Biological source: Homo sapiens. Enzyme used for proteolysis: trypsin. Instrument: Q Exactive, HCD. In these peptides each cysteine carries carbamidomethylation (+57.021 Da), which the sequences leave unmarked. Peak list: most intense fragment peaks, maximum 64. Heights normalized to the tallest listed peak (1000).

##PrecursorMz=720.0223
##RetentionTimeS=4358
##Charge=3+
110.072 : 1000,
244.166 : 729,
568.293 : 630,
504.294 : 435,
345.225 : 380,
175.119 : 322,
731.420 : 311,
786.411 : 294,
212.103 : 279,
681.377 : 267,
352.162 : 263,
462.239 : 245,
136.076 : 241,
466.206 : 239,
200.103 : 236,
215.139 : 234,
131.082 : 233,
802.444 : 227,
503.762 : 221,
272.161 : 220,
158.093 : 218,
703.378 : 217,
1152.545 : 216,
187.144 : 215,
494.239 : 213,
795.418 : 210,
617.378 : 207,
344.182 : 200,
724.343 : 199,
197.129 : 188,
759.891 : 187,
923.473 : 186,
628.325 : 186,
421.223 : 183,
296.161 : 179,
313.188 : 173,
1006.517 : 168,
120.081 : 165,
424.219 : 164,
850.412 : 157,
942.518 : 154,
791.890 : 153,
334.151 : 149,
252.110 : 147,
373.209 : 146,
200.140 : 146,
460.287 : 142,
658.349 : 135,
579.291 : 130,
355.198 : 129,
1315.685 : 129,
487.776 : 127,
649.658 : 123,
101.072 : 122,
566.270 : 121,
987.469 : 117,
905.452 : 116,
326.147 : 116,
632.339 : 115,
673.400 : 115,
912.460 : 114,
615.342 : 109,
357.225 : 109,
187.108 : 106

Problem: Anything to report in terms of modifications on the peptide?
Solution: Yes (cyclisation to pyroglutamate on the N-terminus, a diglycine remnant of ubiquitin on K8 and oxidation on M15).

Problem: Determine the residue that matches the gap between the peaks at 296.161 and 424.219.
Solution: Gap of 128.058 observed, consistent with residue mass 128.059 for glutamine (Q).

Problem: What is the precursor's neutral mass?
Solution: Computed: 2157.045 Da. Method: (m/z − 1.00728) × 3.

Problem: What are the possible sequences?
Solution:
1. (pyro)-QLAQYHAK(gg)DPNNLFM(ox)VR	0.99

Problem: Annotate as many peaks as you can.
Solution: 110.072 is Imm-H | 568.293 is y4 | 504.294 is y4-CH4SO | 175.119 is y1 | 731.420 is y6-CH4SO | 681.377 is y5 | 136.076 is Imm-Y | 503.762 is y8++ | 158.093 is y1-NH3 | 1152.545 is b9 | 795.418 is y6 | 617.378 is y5-CH4SO | 724.343 is b6 | 197.129 is a2 | 421.223 is y3 | 296.161 is b3 | 313.188 is int(LAQ) | 1006.517 is y8 | 120.081 is Imm-F | 424.219 is b4 | 942.518 is y8-CH4SO | 101.072 is Imm-Q | 566.270 is int(HAK(gg)D) | 326.147 is int(PNN) | 357.225 is y3-CH4SO

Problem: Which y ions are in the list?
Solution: y1, y3, y4, y5, y6 and y8.